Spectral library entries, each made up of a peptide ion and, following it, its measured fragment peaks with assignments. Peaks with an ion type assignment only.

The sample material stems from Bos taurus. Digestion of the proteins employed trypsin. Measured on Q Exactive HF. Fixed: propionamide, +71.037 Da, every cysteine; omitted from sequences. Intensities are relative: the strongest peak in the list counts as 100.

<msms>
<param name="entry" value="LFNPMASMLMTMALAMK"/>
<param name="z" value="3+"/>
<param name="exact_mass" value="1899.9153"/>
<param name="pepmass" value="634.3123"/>
<peak_mz>147.1129 233.1641 261.1588 300.1372 349.1878 375.2025 533.3086 605.3065 664.3403 765.3914 896.4308</peak_mz>
<intensity>41.09 63.60 37.28 25.37 28.29 19.33 47.20 24.39 37.62 100.00 46.86</intensity>
<ann>"y1+" "a2+" "b2+" "int(PMA)" "y3+" "b3+" "y5+" "y11-H2O++" "y6+" "y7+" "y8+"</ann>
</msms>
P(correct): 99%

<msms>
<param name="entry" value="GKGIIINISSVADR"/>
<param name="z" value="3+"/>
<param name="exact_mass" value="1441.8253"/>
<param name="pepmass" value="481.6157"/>
<peak_mz>175.1190 186.1235 361.1830 460.2534 469.3131 547.2848 634.3128 696.4395</peak_mz>
<intensity>48.14 35.71 47.17 29.49 37.49 66.91 100.00 46.29</intensity>
<ann>"y1+" "b2+" "y3+" "y4+" "b5+" "y5+" "y6+" "b7+"</ann>
</msms>
P(correct): 99%

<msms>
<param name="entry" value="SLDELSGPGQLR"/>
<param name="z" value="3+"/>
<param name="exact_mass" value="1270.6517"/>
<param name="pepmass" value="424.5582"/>
<peak_mz>101.0710 173.1283 175.1185 201.1238 285.6702 316.1533 445.1882 473.2785 570.3377 714.3922</peak_mz>
<intensity>41.48 100.00 91.82 62.08 85.91 42.43 47.44 82.02 47.74 52.00</intensity>
<ann>"Imm-Q" "a2+" "y1+" "b2+" "y5++" "b3+" "b4+" "y4+" "y5+" "y7+"</ann>
</msms>
P(correct): 99%